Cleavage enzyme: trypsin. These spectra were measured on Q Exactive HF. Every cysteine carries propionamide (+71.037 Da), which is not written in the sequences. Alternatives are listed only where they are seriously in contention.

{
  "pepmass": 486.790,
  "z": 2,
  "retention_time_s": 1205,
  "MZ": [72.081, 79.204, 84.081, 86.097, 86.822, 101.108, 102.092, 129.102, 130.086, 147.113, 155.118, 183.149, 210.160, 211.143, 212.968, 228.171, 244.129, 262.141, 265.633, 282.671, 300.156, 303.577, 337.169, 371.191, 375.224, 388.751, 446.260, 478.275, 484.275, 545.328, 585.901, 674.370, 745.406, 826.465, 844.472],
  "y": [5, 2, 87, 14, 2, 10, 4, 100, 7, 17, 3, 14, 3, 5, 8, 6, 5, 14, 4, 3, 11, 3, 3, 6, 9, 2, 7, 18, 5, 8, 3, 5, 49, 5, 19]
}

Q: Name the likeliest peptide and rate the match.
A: KVAEVALDK, 0.99

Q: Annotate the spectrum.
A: y1-H2O 129.102; imm(K-NH3) 84.081; y7 745.406; y8 844.472; p-NH3++ 478.275; y1 147.113; y2 262.141; imm(L/I) 86.097; VAE internal 300.156; a1 101.108; y3 375.224; y5 545.328; y1-NH3 130.086; y4 446.260; AEVA internal 371.191; b2 228.171; b2-NH3 211.143; y2-H2O 244.129; imm(V) 72.081; y6 674.370; b8 826.465; b2-H2O 210.160

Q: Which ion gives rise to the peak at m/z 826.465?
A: The peak at m/z 826.465 is the ion b8, which here means the first 8 residues (KVAEVALD), charge 1+.

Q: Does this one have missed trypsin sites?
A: Yes: after K1 (1 in all).

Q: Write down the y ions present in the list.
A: y1, y2, y3, y4, y5, y6, y7 and y8.

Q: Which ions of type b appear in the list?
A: b2 and b8.